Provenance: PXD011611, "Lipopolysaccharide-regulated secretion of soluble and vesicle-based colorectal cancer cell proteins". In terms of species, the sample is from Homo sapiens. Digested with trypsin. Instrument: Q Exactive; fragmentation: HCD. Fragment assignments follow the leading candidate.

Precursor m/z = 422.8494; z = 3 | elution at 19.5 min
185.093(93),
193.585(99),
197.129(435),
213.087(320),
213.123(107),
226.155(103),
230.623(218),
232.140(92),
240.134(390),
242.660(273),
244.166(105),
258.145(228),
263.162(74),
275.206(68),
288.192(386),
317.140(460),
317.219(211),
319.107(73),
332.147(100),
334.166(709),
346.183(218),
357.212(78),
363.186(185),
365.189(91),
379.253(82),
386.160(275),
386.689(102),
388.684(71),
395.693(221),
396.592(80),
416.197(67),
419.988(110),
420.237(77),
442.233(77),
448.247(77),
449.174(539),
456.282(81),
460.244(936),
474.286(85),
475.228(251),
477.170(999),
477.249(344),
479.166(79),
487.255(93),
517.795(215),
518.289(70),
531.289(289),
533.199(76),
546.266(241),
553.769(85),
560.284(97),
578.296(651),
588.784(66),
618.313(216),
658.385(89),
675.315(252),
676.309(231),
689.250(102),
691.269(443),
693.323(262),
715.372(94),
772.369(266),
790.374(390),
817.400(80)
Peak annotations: {"y3 +GIK": 317.219, "y4 +C[Carbamidomethyl]": 477.249, "y5 +T": 578.296, "y6 +D": 693.323, "y7 +P": 790.374, "y7 2+": 395.693, "b2 +RC[Carbamidomethyl]": 317.140, "b3 +C[Carbamidomethyl]": 477.170, "b5 +PD": 689.250, "y5-H2O": 560.284, "y6-H2O": 675.315, "y7-H2O": 772.369, "y7-H2O 2+": 386.689, "a3": 449.174}
Candidate: RC[Carbamidomethyl]C[Carbamidomethyl]PDTC[Carbamidomethyl]GIK - 99%
Formula: C48H83N17O17S3; Explained intensity: 35%; Cleavages seen: 6 of 9; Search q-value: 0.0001; Source protein: Antileukoproteinase (SLPI, P03973); Protein's organism: Homo sapiens; Measured neutral mass: 1265.526 Da; Order not fixed by the main ion series: R1-C2, G8-K10
Another precursor seems to contribute: SAC[Carbamidomethyl]KEDIPSEK (3+, m/z 421.87): b3 319.107, y3 363.186, y4 460.244, b6 691.269, y7 817.400